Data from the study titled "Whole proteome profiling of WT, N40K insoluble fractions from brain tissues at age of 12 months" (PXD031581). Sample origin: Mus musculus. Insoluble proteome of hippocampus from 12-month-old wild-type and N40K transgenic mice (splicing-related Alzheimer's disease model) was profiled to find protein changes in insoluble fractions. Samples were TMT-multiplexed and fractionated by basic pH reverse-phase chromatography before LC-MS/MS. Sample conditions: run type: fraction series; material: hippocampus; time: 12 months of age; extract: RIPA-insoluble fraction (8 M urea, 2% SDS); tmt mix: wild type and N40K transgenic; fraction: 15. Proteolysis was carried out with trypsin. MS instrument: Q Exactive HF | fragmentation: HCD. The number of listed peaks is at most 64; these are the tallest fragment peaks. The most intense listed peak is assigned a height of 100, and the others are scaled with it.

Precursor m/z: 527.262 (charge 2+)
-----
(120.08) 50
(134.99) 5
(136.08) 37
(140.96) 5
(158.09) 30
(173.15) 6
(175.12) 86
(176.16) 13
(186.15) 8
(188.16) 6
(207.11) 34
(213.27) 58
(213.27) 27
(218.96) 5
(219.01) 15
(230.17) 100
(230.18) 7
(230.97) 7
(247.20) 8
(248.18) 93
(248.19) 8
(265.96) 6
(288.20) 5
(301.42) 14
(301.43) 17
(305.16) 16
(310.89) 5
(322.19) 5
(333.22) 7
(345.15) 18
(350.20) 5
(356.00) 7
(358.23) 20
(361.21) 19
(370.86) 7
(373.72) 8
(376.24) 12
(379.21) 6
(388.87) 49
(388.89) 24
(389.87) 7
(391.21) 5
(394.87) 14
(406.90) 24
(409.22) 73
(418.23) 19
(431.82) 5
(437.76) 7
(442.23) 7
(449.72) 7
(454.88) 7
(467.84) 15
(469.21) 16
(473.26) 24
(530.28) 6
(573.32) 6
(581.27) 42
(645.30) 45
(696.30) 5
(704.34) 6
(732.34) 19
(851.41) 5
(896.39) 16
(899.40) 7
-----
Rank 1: [TMT6plex]-QDGDSFR (prob. 0.99)
Mods: a TMT 6/10/11-plex tag on the N-terminus | Molecular formula: C41[13C]4H69N12[15N]O16 | Explained intensity: 43% | Cleavages seen: 6 of 6 | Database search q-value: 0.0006 | Source protein: Cytoplasmic dynein 1 heavy chain 1 (Dync1h1, Q9JHU4) | Organism: Mus musculus | Stretches of unproven order: none
Fragment annotation:
cleaved tag 230.17
y1 175.12
y3 409.22
Imm-F 120.08
b4 645.30
y5 581.27
y1-NH3 158.09
b2 473.26
b1 358.23
b5 732.34
y2-NH3 305.16
b3 530.28
a5 704.34
y3-H2O 391.21
y2 322.19
y6 696.30